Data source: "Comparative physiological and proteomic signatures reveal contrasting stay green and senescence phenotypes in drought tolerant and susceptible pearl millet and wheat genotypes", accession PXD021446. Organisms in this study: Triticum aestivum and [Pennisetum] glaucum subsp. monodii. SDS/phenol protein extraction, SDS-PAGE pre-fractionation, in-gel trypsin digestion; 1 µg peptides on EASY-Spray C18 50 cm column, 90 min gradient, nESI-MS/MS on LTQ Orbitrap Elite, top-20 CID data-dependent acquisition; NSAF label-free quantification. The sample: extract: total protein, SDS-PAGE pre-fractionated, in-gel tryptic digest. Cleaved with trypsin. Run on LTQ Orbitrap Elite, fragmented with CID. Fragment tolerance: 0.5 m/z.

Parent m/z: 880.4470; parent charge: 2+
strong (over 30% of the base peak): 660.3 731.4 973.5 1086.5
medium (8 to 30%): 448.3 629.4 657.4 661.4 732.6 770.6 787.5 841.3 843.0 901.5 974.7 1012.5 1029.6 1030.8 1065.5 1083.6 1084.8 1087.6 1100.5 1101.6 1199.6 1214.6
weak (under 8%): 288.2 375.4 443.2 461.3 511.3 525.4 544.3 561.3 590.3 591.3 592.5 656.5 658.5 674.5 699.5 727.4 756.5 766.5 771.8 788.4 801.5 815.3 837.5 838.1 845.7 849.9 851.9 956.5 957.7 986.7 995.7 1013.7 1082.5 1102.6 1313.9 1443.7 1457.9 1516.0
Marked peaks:
448.3	y4
660.3	y6 +PD
731.4	y7 +A
973.5	y9 +NQ
1086.5	y10 +L
1199.6	y11 +L
561.3	b5
787.5	b7 +LL
901.5	b8 +N
1029.6	b9 +Q
1100.5	b10 +A
956.5	y9-17
544.3	b5-17
656.5	b6-18
1012.5	b9-17
1082.5	b10-18
1083.6	b10-17
657.4	b6-17 or y12^2
661.4	y6 M+1
732.6	y7 M+1
957.7	y9-17 M+1
974.7	y9 M+1
1030.8	b9 M+1
1084.8	b10-17 M+1
1087.6	y10 M+1
1101.6	b10 M+1
Interpretation: IADFNLLNQAPDMAAR, 0.99
Mods: none
Precursor error: +4.1 ppm
Bonds covered: 7 of 15
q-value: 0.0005
Precursor neutral mass: 1758.879 Da
Order not shown by the fragments: I1-N5, P11-D12, M13-R16